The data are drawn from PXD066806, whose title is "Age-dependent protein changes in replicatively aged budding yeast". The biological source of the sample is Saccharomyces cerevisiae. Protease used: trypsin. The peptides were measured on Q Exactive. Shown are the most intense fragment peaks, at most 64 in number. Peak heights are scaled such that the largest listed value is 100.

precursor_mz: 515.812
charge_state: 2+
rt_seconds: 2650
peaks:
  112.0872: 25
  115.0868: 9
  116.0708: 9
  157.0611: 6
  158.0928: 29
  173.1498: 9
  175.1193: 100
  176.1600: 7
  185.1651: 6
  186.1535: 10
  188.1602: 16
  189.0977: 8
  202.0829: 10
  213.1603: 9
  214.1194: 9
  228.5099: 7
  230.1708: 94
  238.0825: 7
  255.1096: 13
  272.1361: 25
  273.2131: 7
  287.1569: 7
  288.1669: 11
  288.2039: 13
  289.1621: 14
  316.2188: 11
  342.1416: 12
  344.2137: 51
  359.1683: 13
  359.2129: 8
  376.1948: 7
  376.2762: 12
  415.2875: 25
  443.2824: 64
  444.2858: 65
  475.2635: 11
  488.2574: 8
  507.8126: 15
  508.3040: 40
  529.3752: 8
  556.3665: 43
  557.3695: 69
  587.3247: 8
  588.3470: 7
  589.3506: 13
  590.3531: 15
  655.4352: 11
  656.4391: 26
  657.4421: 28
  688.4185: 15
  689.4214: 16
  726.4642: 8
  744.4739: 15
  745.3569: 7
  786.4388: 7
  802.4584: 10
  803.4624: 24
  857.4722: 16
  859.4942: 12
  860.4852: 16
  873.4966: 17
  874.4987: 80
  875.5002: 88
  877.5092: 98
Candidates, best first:
* [TMT6plex]-NVIVSNR | very high, 99%
Matched intensity: 36%
Bond coverage: 6 of 6
Organism: Saccharomyces cerevisiae
Precursor neutral mass: 1029.609 Da
Order not shown by the fragments: none
Identified fragments: 175.1193 y1+ | 289.1621 y2+ | 376.1948 y3+ | 475.2635 y4+ | 588.3470 y5+ | 344.2137 b1+ | 443.2824 b2+ | 556.3665 b3+ | 655.4352 b4+ | 158.0928 y1-NH3+ | 272.1361 y2-NH3+ | 359.1683 y3-NH3+ | 316.2188 a1+ | 415.2875 a2+ | 112.0872 Imm-R-NH3 | 230.1708 intact tag